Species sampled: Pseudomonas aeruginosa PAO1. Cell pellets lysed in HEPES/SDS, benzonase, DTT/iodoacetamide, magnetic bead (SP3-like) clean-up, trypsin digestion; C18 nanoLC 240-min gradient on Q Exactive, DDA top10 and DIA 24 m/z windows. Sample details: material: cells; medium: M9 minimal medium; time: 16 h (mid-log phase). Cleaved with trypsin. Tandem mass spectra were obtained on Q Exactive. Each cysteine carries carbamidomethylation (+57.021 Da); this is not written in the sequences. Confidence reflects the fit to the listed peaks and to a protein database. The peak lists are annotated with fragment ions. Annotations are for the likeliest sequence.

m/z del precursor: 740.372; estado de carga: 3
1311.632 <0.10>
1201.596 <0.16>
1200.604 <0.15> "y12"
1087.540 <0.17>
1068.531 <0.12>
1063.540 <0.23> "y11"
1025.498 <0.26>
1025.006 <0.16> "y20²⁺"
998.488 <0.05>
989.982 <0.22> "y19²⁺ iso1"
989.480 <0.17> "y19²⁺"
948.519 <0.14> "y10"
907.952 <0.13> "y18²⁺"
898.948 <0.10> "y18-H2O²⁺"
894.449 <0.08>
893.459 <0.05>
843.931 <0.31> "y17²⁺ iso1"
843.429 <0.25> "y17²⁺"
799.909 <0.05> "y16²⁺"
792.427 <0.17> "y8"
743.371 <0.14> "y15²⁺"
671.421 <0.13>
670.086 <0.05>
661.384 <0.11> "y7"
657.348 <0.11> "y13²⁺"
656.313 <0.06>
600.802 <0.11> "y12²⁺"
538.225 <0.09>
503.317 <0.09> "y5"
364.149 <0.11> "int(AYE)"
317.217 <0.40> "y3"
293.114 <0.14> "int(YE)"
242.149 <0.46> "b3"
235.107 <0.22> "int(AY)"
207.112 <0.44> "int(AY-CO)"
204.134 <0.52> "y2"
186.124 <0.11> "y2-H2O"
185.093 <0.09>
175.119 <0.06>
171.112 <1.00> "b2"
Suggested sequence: AVAYESLGDLHDGVMSASVIGK
Probability: 0.99
Elemental formula: C96H155N25O33S | Monoisotopic mass: 2218.0940 Da | Backbone bonds with an ion: 15 of 21 | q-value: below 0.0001 | Taxon: Pseudomonas aeruginosa